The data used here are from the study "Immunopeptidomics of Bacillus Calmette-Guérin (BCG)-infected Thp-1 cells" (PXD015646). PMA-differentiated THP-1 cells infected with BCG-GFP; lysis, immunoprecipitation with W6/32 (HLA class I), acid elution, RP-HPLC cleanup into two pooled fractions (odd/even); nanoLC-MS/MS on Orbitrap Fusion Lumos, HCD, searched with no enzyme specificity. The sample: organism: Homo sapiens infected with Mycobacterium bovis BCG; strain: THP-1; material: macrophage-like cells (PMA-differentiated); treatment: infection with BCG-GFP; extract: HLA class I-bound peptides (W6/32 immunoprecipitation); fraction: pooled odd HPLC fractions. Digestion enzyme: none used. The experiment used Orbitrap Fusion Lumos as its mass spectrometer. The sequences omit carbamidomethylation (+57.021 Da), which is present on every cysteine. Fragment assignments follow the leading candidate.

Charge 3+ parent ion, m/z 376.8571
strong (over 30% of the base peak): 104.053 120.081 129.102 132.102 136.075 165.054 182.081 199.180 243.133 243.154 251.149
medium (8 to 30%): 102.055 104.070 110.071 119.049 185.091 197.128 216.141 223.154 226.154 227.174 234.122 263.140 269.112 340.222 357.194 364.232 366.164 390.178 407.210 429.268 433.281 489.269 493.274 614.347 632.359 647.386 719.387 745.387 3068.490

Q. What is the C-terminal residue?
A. It is tyrosine (Y).

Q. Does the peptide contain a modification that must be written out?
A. Nope.

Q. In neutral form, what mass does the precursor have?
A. 1127.549 Da = 3 × (m/z − 1.00728).

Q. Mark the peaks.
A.
182.081,y1
269.112,y2
366.164,y3
357.194,b3
632.359,b5
614.347,b5-H2O
745.387,b6-H2O
407.210,internal-FKM
104.053,Imm-M
120.081,Imm-F
136.075,Imm-Y

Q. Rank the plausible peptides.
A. MPKFKMPSY (99%)

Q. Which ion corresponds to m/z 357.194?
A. That peak, m/z 357.194, is b3: the first 3 residues (MPK), charge 1+.

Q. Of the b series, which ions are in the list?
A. b3 and b5.